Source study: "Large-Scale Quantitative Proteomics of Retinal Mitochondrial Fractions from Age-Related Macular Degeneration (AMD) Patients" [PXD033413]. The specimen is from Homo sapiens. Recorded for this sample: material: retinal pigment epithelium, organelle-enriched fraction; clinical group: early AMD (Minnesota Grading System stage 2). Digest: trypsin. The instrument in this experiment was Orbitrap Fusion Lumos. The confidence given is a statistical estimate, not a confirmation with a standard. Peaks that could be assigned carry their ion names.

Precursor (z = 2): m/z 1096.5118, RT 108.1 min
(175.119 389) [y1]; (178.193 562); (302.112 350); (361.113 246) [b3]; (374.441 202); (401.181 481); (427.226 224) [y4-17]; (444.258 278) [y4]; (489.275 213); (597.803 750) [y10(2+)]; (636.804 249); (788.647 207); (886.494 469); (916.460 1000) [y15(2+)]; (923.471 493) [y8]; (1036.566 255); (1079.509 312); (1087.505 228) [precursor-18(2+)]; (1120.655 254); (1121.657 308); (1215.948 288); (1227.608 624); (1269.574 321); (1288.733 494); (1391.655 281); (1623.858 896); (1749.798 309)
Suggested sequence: MNDFYIVDRDAFFNPATR
Probability correct: 0.90
Modifications: none | Molecular formula: C99H142N26O29S | Matched intensity: 34% | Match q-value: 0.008 | Measured neutral mass: 2191.009 Da